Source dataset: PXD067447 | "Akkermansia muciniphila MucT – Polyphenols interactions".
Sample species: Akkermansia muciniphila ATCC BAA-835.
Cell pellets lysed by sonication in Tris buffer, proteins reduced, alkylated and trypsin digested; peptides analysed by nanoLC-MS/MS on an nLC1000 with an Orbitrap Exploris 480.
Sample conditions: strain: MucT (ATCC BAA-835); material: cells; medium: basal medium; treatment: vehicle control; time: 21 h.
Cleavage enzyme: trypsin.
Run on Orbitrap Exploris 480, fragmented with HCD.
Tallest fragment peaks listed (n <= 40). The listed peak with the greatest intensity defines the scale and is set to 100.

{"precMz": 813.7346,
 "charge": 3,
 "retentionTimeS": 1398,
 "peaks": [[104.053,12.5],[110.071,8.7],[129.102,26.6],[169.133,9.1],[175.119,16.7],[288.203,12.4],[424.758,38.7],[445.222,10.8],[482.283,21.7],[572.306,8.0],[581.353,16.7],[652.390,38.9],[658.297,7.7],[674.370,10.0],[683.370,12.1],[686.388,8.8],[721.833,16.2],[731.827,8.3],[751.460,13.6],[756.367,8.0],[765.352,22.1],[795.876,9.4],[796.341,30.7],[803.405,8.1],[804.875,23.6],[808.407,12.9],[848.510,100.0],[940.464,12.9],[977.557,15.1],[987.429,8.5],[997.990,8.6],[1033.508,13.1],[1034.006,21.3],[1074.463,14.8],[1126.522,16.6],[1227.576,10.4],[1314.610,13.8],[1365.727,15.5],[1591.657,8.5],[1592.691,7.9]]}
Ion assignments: 104.053: imm(M) | 110.071: imm(H) | 175.119: y1+ | 424.758: y8++ | 445.222: b4+ | 482.283: y4+ | 581.353: y5+ | 652.390: y6+ | 658.297: b12++ | 674.370: y13-H2O++ | 683.370: y13++ | 731.827: b13++ | 751.460: y7+ | 796.341: b14++ | 848.510: y8+ | 977.557: y9+ | 987.429: b8+ | 997.990: y18++ | 1033.508: y19++ | 1034.006: y19++ isotope | 1074.463: b9+ | 1365.727: y13+
Top candidate: MNKAFEEHSPSGFEPVAVAVHR
P(correct): 0.99
Molecular formula: C108H163N31O32S
Monoisotopic mass: 2438.1801 Da
Precursor mass error: +0.8 ppm
Explained intensity: 65%
From protein: Cytochrome B561 (Amuc_2130, B2UPR1)
Species: Akkermansia muciniphila
Measured neutral mass: 2438.182 Da